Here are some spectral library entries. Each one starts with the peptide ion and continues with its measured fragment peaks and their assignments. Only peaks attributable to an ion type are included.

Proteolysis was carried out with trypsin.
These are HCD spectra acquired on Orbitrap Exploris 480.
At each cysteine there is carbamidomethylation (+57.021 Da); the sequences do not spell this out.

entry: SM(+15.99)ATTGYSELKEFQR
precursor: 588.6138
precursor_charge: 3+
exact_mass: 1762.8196
Ion m/z	INTENSITY	annotation
120.081	553	immonium F
136.076	319	immonium Y
171.076	447	b2-CH4SO
175.119	440	y1
235.074	687	b2
242.113	116	b3-CH4SO
306.112	142	b3
450.245	161	y3
518.774	141	y8++
567.280	282	parent-CH4SO+++
628.817	358	y10++
670.337	113	y11-H2O++
679.341	620	y11++
707.384	319	y5
729.865	530	y12++
756.377	197	y13-H2O++
756.878	223	y13-H2O++ M+1
765.383	1000	y13++
949.510	146	y7
1036.542	366	y8
1256.627	141	y10
Match confidence: firm

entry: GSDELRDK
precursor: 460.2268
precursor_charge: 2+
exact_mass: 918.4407
Ion m/z	INTENSITY	annotation
102.055	186	immonium E
117.066	468	a2
127.050	158	b2-H2O
129.102	1000	y1-H2O
130.086	404	y1-NH3
145.061	519	b2
147.113	773	y1
185.055	111	int(SD-H2O)
203.066	163	int(SD)
242.077	295	b3-H2O
245.077	146	int(DE)
260.088	120	b3
321.682	186	y5-H2O++
330.688	181	y5++
388.200	477	y6++
400.230	216	y3-H2O
418.243	212	y3
422.713	152	y7-H2O++
431.717	664	y7++
451.219	446	parent-H2O++
451.722	483	parent-H2O++ M+1
531.325	545	y4
642.357	150	y5-H2O
660.367	493	y5
773.343	247	b7
775.395	813	y6
Match confidence: firm

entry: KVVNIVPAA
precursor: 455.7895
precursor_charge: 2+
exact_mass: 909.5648
Ion m/z	INTENSITY	annotation
258.145	1000	y3
424.256	82	b4-NH3
441.282	89	b4
526.371	98	a5
537.337	97	b5-NH3
554.366	562	b5
625.441	151	a6
636.407	96	b6-NH3
653.434	540	b6
821.529	68	b8
Match confidence: firm

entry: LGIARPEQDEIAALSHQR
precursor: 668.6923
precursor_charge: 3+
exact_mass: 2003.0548
Ion m/z	INTENSITY	annotation
102.055	94	immonium E
110.071	125	immonium H
143.118	147	a2
171.113	183	b2
173.128	524	int(LS-CO)
175.119	241	y1
201.123	142	int(LS)
303.178	89	y2
320.680	97	y5++
356.198	107	y6++
391.717	193	y7++
440.236	150	y3
490.762	197	b9++
511.335	94	b5
527.268	542	y4
555.283	647	b10++
611.825	128	b11++
640.353	455	y5
647.346	144	b12++
711.390	661	y6
782.427	1000	y7
860.941	166	y15++
895.513	141	y8
917.480	84	y16++
945.993	313	y17++
980.518	165	b9
1109.559	820	b10
1222.642	140	b11
Match confidence: firm